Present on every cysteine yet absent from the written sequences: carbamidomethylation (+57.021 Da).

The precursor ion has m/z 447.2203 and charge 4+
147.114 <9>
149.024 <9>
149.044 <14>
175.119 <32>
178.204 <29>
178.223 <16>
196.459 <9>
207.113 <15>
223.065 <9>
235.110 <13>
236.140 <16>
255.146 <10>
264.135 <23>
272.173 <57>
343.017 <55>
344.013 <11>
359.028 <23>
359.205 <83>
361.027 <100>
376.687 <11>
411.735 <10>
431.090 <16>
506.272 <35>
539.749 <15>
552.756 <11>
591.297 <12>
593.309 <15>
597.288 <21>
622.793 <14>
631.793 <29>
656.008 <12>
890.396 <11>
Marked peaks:
y1 175.119
y2 272.173
y3 359.205
y4 506.272
y5 593.309
b5(2+) 264.135
b11(2+) 597.288
y2-17 255.146
b10-18(2+) 552.756
b12-18(2+) 631.793
int. SF-28 207.113
int. SF 235.110
Proposed sequence: M(ox)PKPGLDHTEASFSPR (prob. 0.90)
PTMs: oxidation on M1
Calculated monoisotopic mass: 1784.8516 Da
Intensity explained: 46%
Cleavages seen: 6 of 15
From protein: Inter-alpha-trypsin inhibitor heavy chain 4 (ITIH4, F7GAG4)
Position in protein: 634-649
Measured neutral mass: 1784.852 Da
Residues whose order the peaks leave open: M1-G5, L6-A11

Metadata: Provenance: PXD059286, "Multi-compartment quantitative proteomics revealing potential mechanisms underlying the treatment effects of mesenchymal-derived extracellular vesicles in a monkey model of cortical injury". The sample was obtained from Macaca mulatta. Conditions of this sample: material: depleted plasma; health: cortical injury of primary motor cortex; time: 14 days after injury (before second infusion). Proteins were subjected to digestion with trypsin. Fragmentation was carried out by HCD, with Orbitrap Fusion Lumos as the instrument.